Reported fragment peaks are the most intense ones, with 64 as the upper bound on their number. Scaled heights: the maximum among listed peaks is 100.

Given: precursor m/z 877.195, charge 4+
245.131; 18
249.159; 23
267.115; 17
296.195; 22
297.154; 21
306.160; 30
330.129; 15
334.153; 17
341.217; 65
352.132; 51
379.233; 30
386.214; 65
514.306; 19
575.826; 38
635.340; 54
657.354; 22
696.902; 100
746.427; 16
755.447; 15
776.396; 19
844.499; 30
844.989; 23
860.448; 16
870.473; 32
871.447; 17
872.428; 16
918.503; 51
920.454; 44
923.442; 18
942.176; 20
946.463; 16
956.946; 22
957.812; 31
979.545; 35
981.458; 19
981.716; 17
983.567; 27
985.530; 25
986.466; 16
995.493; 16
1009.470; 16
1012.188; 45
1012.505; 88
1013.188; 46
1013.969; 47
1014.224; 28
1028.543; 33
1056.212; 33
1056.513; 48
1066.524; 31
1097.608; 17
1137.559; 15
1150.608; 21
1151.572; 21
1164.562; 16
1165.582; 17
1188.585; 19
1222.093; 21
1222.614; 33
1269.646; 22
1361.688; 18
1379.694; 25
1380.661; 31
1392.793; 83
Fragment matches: 635.340 y10++, 872.428 y14++, 1222.093 y20++, 1379.694 y23++, 957.812 y24+++, 1012.188 y25+++, 341.217 b3, 1056.513 y8-NH3, 1269.646 y21-H2O++
Putative peptide: LNLMYIDSIDLEKITETEDPVKFHEAWQK (fairly high, 90%)
Modifications: none
Molecular formula: C159H245N37O50S
Cleavages seen: 7 of 28
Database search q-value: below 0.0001
Neutral mass: 3504.751 Da
Order not shown by the fragments: L1-L3, D7-I9, D10-T15, E16-D19, P20-K29

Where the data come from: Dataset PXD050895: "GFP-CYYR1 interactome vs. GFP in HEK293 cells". The biological source of the sample is Homo sapiens. GFP-Trap pull-down from transfected HEK293 lysates, on-bead trypsin/LysC digestion, C18 StageTip desalting; nanoLC (50 cm C18, 91 min gradient) on Q Exactive HF-X, data-dependent top-20 HCD, label-free quantification. Sample conditions: strain: HEK293; material: cell lysate; extract: GFP-Trap affinity pull-down. The digest was prepared with trypsin. Recorded with HCD fragmentation (instrument: Q Exactive HF-X).